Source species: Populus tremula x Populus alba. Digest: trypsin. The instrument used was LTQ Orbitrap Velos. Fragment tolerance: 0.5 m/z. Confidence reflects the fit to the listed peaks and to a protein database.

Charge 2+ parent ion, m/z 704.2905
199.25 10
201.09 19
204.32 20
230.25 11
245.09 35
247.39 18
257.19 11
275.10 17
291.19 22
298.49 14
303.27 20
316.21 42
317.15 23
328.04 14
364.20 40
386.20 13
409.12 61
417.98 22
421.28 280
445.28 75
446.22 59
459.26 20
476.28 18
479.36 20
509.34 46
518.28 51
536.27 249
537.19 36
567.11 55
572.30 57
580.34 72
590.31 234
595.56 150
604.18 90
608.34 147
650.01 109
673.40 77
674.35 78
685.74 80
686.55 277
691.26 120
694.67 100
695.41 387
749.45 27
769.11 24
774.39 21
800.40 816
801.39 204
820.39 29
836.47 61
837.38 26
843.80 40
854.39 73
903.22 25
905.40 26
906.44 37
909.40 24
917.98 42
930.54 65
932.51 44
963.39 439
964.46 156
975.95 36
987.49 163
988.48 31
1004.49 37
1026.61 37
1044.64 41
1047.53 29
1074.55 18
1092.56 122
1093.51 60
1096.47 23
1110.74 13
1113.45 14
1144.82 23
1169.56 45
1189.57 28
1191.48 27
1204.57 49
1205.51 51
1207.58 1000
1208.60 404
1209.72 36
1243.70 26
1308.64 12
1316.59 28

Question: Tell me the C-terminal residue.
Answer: Lysine [K].

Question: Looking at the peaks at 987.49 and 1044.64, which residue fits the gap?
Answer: Between the peaks lies a gap of 57.15, matching glycine (G), for which the residue mass is 57.02.

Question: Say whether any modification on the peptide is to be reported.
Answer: Yes, specifically carbamidomethylation on C10.

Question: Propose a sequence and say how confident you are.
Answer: TVDEYTYDGC(+57.02)GK, almost certain

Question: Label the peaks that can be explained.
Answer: 204.32 is y2 | 316.21 is b3 | 364.20 is y3 | 421.28 is y4 | 445.28 is b4 | 518.28 is y5-H2O | 536.27 is y5 | 537.19 is y5 13C | 580.34 is a5 | 590.31 is b5-H2O | 595.56 is y10-H2O^2 | 604.18 is y10^2 | 608.34 is b5 | 691.26 is b6-H2O | 695.41 is precursor-H2O^2 | 800.40 is y7 | 801.39 is y7 13C | 854.39 is b7-H2O | 963.39 is y8 | 964.46 is y8 13C | 987.49 is b8 | 988.48 is b8 13C | 1044.64 is b9 | 1092.56 is y9 | 1093.51 is y9 13C | 1189.57 is y10-H2O | 1204.57 is b10 | 1207.58 is y10 | 1208.60 is y10 13C